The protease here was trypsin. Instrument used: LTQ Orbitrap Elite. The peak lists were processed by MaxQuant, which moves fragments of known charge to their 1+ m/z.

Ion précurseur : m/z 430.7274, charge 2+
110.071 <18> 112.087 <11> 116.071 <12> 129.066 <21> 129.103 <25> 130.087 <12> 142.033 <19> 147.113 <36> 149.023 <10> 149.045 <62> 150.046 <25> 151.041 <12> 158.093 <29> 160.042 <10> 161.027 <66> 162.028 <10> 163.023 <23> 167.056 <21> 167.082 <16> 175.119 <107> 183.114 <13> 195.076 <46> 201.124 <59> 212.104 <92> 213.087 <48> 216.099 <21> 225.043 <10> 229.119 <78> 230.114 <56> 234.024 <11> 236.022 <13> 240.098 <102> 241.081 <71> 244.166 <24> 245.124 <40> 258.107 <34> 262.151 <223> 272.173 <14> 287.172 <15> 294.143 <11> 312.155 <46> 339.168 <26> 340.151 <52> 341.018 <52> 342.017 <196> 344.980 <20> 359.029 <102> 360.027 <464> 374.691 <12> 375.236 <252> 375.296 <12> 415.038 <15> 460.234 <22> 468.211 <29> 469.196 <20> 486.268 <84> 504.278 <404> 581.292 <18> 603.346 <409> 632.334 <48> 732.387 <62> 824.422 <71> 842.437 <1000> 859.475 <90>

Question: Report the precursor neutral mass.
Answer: The calculation (m/z − 1.00728) × 2 returns 859.440 Da.

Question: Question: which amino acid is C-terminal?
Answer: Arginine, written R.

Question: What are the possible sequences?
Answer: QEVEISR [confident, 99%]

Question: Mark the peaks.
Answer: 112.087 (imm R-NH3), 158.093 (y1-NH3), 175.119 (y1), 183.114 (internal IS-H2O), 201.124 (internal IS), 229.119 (internal EV), 230.114 (a2), 240.098 (b2-H2O), 241.081 (b2-NH3), 245.124 (y2-NH3), 258.107 (b2), 262.151 (y2), 339.168 (b3-H2O), 340.151 (b3-NH3), 375.236 (y3), 468.211 (b4-H2O), 469.196 (b4-NH3), 486.268 (y4-H2O), 504.278 (y4), 581.292 (b5-H2O), 603.346 (y5), 732.387 (y6)

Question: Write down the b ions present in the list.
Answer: b2.

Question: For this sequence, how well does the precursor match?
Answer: Expected m/z 430.7272; deviation +0.3 ppm.